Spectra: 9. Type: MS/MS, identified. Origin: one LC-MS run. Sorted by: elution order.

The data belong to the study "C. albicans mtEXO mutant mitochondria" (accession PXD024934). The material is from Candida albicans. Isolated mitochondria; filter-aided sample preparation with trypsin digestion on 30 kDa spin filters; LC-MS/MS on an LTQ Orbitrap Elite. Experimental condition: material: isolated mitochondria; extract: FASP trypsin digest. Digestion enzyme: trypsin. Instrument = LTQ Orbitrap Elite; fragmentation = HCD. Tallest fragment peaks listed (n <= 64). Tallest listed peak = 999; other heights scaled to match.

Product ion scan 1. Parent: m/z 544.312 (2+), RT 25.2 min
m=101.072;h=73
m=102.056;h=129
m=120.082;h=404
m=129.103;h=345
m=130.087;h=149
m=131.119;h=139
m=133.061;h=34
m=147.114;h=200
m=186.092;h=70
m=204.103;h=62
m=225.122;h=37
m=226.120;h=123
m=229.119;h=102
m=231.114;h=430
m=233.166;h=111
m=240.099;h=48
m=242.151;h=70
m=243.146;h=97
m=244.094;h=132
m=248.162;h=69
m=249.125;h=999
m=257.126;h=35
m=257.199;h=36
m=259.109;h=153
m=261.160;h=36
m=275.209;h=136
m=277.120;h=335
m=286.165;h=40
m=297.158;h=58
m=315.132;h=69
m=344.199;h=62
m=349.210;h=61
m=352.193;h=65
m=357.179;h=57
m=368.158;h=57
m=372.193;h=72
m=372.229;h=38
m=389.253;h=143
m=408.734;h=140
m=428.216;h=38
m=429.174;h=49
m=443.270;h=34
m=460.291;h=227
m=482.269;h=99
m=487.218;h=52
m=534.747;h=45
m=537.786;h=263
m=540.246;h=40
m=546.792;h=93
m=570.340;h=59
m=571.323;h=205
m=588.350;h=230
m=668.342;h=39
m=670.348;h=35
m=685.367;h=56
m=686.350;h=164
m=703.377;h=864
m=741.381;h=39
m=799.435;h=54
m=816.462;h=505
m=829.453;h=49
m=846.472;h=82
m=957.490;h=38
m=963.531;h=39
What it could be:
#1 LQQQQLTTK (confidence 90%)
Ion assignments: 101.072: Q immonium, 129.103: y(1)-18, 130.087: y(1)-17, 147.114: y(1), 225.122: b(2)-17, 242.151: b(2), 248.162: y(2), 349.210: y(3), 829.453: y(7)-17, 846.472: y(7)

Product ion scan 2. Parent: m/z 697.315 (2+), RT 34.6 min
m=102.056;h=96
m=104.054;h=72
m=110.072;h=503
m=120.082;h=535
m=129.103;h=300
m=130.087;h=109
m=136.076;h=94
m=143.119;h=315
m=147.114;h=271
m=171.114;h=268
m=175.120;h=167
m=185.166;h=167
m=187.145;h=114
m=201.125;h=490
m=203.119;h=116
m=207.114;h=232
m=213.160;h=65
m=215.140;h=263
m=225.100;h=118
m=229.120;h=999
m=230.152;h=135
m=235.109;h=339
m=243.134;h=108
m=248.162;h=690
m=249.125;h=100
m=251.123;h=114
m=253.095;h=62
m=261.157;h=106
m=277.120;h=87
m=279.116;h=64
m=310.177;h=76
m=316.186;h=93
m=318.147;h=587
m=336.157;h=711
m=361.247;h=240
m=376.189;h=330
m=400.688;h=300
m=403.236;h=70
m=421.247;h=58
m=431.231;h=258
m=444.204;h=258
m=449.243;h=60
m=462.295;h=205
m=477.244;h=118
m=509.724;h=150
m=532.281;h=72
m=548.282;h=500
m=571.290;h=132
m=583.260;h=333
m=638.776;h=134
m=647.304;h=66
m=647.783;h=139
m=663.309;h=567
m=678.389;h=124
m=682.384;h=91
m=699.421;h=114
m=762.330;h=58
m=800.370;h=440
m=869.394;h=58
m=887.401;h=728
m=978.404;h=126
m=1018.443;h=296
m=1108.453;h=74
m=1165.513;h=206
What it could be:
#1 VEFMSHDASNTR (confidence 99%)
Ion assignments: 102.056: E immonium, 104.054: M immonium, 110.072: H immonium, 120.082: F immonium, 175.120: y(1), 201.125: a(2), 225.100: internal-SH, 229.120: b(2), 249.125: internal-EF-28, 251.123: internal-FM-28, 253.095: internal-HD, 277.120: internal-EF, 279.116: internal-FM, 376.189: b(3), 400.688: y(7)^2, 444.204: y(8)^2, 477.244: y(4), 509.724: y(9)^2, 548.282: y(5), 583.260: y(10)^2, 638.776: y(11)-18^2, 647.783: y(11)^2, 663.309: y(6), 800.370: y(7), 869.394: y(8)-18, 887.401: y(8), 1018.443: y(9), 1165.513: y(10)

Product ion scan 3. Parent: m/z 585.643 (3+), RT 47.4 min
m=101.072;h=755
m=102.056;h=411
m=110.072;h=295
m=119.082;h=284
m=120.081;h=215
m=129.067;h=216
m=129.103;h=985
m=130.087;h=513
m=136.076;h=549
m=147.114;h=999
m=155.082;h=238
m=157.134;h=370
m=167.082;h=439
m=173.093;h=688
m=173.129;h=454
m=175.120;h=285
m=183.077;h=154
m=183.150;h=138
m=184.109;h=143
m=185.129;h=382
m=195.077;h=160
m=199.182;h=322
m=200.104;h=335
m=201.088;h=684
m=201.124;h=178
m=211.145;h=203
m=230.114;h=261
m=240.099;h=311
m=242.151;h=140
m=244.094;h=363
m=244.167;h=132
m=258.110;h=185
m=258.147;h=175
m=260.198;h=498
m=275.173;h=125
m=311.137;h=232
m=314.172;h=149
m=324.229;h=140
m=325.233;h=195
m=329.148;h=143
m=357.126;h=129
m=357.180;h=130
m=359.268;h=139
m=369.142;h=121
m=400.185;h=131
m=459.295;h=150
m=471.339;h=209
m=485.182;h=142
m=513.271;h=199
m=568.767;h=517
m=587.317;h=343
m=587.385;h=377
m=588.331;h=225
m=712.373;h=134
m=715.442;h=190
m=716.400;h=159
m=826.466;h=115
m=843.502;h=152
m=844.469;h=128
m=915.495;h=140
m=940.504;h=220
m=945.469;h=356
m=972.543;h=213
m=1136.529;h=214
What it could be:
#1 IAEAQAQQAQQEALQK (confidence 99%)
Ion assignments: 101.072: Q immonium, 102.056: E immonium, 129.103: y(1)-18, 130.087: y(1)-17, 147.114: y(1), 157.134: a(2), 185.129: b(2), 258.147: y(2)-17, 275.173: y(2), 311.137: internal-EAQ-18, 314.172: b(3), 329.148: internal-EAQ, 400.185: internal-AEAQ, 459.295: y(4), 513.271: b(5), 588.331: y(5), 712.373: b(7), 716.400: y(6), 844.469: y(7), 915.495: y(8)

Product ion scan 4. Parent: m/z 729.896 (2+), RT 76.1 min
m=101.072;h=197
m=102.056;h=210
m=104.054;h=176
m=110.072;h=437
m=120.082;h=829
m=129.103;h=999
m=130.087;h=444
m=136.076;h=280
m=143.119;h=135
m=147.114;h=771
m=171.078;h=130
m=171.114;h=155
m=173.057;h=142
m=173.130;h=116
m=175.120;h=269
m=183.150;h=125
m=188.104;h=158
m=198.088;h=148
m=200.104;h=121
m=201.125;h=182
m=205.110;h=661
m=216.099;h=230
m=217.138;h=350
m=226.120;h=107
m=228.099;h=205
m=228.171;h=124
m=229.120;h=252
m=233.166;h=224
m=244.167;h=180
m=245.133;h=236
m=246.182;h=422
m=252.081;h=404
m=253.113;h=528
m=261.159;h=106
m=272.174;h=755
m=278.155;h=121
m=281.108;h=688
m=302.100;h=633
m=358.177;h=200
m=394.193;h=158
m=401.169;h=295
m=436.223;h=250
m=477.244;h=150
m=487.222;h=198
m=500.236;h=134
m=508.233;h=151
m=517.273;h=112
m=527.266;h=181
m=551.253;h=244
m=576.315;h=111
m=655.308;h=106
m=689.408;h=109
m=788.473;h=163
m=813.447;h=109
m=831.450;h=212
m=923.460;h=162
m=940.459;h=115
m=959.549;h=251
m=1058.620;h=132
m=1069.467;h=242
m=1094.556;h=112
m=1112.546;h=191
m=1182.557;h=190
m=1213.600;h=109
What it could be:
#1 DGEVVKIEVEDVK (confidence 90%)
Ion assignments: 102.056: E immonium, 129.103: y(1)-18, 130.087: y(1)-17, 147.114: y(1), 173.057: b(2), 228.171: y(2)-18, 246.182: y(2), 302.100: b(3), 401.169: b(4), 500.236: b(5), 813.447: y(7)-18, 831.450: y(7), 959.549: y(8), 1058.620: y(9), 1213.600: b(11)

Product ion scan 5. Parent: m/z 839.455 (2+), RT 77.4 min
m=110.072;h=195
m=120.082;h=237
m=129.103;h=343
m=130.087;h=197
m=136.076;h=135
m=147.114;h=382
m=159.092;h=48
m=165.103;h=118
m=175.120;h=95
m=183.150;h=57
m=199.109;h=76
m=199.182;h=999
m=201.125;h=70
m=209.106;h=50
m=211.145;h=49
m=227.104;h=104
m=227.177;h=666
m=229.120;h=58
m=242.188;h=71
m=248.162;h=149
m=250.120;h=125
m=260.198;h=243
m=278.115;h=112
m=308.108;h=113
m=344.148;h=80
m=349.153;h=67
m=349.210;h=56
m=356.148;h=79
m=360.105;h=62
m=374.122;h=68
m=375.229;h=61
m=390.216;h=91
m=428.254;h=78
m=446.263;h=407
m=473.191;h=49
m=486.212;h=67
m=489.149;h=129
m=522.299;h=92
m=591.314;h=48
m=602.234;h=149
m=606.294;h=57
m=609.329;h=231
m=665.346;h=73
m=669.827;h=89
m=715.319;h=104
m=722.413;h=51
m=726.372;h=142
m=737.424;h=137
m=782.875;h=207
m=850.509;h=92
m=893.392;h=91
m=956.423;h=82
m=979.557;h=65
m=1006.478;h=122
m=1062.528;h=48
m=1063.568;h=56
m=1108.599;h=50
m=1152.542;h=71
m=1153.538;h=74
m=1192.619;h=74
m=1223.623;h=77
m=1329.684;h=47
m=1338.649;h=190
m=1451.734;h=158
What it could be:
#1 IIIDDEELKYPTTK (confidence 99%)
Ion assignments: 129.103: y(1)-18, 130.087: y(1)-17, 136.076: Y immonium, 147.114: y(1), 199.109: internal-PT, 199.182: a(2), 201.125: internal-ID-28, 227.177: b(2), 229.120: internal-ID, 242.188: internal-LK, 248.162: y(2), 344.148: internal-IDD, 349.210: y(3), 360.105: internal-DDE, 374.122: internal-DEE, 428.254: y(4)-18, 446.263: y(4), 473.191: internal-IDDE, 489.149: internal-DDEE, 591.314: y(5)-18, 609.329: y(5), 669.827: y(11)^2, 726.372: y(12)^2, 737.424: y(6), 850.509: y(7), 979.557: y(8), 1108.599: y(9), 1223.623: y(10), 1338.649: y(11), 1451.734: y(12)
Further peaks fit a co-eluting peptide: NYAHENNITVFDIK [z=2] - 260.198: y(2), 278.115: b(2), 349.153: b(3), 375.229: y(3), 486.212: b(4), 522.299: y(4), 722.413: y(6), 956.423: b(8), 1329.684: y(11)

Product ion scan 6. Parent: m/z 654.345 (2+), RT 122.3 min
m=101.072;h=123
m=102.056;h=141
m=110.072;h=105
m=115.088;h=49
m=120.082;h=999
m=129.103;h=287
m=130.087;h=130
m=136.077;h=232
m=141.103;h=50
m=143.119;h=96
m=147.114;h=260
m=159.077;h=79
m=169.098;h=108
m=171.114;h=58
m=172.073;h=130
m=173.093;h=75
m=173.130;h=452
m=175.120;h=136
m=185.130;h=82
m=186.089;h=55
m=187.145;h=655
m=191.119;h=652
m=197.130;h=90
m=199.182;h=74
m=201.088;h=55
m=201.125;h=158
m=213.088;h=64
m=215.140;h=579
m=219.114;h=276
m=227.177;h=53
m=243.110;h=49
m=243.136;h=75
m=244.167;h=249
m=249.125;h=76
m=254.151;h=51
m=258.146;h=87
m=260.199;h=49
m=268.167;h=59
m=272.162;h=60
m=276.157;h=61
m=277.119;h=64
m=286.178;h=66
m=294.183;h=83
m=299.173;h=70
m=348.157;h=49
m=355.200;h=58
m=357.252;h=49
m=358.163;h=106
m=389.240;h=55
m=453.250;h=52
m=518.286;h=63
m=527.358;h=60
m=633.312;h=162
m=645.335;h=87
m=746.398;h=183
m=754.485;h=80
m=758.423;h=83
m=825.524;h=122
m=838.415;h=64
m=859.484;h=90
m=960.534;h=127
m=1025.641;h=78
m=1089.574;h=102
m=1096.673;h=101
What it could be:
#1 AFETLIDEIEK (confidence 99%)
Ion assignments: 102.056: E immonium, 120.082: F immonium, 129.103: y(1)-18, 130.087: y(1)-17, 147.114: y(1), 191.119: a(2), 219.114: b(2), 258.146: y(2)-18, 276.157: y(2), 348.157: b(3), 358.163: internal-IDE, 389.240: y(3), 518.286: y(4), 633.312: y(5), 645.335: p-18^2, 746.398: y(6), 859.484: y(7), 960.534: y(8), 1089.574: y(9)

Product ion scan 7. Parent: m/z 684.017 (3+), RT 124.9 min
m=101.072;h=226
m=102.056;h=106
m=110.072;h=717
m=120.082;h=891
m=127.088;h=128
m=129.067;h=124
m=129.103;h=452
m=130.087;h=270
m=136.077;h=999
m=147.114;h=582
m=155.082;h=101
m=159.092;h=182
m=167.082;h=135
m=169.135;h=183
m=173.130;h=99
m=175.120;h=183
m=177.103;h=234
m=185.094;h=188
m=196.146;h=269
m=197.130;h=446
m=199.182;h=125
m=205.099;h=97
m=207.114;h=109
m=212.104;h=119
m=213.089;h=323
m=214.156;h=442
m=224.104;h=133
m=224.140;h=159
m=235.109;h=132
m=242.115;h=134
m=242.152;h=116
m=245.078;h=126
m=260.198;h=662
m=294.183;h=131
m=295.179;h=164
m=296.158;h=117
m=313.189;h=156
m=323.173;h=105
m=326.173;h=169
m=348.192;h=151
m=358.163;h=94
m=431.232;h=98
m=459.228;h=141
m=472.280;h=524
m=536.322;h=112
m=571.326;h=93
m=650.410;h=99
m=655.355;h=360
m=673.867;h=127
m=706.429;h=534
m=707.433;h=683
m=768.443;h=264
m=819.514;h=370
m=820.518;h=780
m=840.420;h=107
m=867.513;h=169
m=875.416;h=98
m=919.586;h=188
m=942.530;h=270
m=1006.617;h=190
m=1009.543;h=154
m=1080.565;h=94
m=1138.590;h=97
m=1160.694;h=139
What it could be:
#1 QELIDEIEADEKLTEFK (confidence 85%)
#2 another sequence or form (confidence 15%)
Ion assignments: 101.072: a(1), 102.056: E immonium, 120.082: F immonium, 129.103: y(1)-18, 130.087: y(1)-17, 147.114: y(1), 294.183: y(2), 840.420: y(14)^2, 1080.565: y(9)

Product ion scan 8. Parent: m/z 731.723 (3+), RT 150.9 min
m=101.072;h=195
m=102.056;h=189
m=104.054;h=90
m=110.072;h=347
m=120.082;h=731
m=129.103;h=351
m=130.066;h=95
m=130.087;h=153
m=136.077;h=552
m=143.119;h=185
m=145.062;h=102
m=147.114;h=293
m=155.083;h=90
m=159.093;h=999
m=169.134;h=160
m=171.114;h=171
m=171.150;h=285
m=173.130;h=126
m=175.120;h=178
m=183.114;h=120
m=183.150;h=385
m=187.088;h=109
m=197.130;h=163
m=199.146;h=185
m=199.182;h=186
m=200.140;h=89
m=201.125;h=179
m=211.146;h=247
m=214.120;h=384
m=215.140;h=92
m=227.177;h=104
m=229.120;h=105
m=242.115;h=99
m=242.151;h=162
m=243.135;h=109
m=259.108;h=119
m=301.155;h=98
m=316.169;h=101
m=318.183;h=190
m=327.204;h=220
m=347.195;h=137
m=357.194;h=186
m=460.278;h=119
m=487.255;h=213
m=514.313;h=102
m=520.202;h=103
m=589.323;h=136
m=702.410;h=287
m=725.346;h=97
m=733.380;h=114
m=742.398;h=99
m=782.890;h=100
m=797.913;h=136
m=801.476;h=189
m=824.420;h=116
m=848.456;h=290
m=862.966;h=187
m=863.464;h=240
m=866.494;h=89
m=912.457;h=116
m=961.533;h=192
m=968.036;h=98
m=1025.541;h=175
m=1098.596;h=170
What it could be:
#1 SGNPIIQAWQHLSETGSVLR (confidence 90%)
Ion assignments: 101.072: Q immonium, 102.056: E immonium, 110.072: H immonium, 145.062: b(2), 159.093: W immonium, 175.120: y(1), 259.108: b(3), 514.313: y(5)-17, 733.380: y(13)-18^2, 742.398: y(13)^2, 797.913: y(14)-17^2, 848.456: y(8), 862.966: y(15)^2, 863.464: y(15)^2 M+1, 961.533: y(9), 968.036: y(17)^2, 1098.596: y(10)
Further peaks fit a co-eluting peptide: GLWFQPGSYDNEVLELAEK [z=3] - 147.114: y(1), 171.114: b(2), 347.195: y(3), 357.194: b(3), 460.278: y(4), 589.323: y(5), 702.410: y(6), 801.476: y(7)

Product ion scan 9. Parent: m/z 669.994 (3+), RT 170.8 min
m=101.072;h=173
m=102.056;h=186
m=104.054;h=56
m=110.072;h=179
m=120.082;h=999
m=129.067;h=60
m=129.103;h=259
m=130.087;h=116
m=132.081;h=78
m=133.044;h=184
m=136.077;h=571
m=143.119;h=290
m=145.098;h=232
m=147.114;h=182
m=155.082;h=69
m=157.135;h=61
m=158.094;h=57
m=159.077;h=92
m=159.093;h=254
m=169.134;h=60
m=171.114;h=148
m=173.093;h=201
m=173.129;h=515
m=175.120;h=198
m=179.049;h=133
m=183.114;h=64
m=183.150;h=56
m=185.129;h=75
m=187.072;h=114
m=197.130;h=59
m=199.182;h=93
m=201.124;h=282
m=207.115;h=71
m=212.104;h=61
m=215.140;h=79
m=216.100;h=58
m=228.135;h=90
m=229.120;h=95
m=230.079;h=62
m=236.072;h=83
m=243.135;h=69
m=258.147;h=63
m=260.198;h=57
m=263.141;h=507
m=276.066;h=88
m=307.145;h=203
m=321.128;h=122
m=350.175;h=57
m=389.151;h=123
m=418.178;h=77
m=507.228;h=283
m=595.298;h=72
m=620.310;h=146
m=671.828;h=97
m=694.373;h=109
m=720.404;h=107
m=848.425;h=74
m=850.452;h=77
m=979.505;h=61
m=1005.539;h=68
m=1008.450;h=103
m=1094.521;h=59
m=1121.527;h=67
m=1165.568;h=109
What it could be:
#1 SIGELNC(cam)ILC(cam)DLIAEC(cam)K (confidence 99%)
Ion assignments: 102.056: E immonium, 129.103: y(1)-18, 130.087: y(1)-17, 133.044: C(cam) immonium, 147.114: y(1), 173.129: a(2), 183.114: b(2)-18, 201.124: b(2), 258.147: b(3), 307.145: y(2), 389.151: internal-LC(cam)D, 418.178: y(3)-18, 507.228: y(4), 620.310: y(5), 848.425: y(7), 1008.450: y(8), 1121.527: y(9)